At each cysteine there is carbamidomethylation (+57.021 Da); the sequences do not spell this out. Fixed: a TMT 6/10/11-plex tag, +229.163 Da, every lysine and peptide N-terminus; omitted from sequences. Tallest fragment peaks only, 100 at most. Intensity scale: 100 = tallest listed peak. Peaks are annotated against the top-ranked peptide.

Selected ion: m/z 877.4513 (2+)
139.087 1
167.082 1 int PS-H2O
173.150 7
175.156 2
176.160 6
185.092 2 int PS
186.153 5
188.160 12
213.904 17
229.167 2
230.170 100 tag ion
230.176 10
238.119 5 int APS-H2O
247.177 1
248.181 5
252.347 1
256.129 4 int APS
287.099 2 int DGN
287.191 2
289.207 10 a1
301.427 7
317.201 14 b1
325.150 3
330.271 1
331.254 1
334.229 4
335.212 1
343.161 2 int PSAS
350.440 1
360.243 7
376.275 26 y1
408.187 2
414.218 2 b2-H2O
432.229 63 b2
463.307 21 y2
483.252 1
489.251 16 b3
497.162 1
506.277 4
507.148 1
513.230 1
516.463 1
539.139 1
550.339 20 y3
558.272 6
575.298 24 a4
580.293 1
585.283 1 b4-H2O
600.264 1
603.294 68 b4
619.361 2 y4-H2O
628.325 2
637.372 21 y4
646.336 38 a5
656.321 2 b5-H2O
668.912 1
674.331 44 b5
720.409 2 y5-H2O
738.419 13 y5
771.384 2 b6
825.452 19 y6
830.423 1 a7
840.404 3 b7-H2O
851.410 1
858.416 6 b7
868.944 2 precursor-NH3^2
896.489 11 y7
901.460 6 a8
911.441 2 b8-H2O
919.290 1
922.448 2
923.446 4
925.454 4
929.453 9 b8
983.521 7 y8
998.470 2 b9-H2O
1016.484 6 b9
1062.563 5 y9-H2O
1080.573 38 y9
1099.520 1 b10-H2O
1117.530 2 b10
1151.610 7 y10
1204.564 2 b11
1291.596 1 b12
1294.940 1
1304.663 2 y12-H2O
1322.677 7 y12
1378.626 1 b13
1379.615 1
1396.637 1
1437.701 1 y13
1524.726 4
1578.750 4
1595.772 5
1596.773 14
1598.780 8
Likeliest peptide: SDGNAPSASTSSSK
Estimated confidence: secure
PTMs: only the fixed ones; Monoisotopic mass: 1752.8896 Da; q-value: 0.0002; Protein match: RNA-binding protein 15 (Rbm15, Q0VBL3); Measured neutral mass: 1752.888 Da; Order not fixed by the main ion series: none

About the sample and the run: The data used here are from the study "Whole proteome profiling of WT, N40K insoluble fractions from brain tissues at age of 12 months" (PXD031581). Origin (species): Mus musculus. Sample conditions: run type: fraction series; material: hippocampus; time: 12 months of age; extract: RIPA-insoluble fraction (8 M urea, 2% SDS); tmt mix: wild type and N40K transgenic; fraction: 28. Proteolytic enzyme: trypsin. Setup: Q Exactive HF, HCD.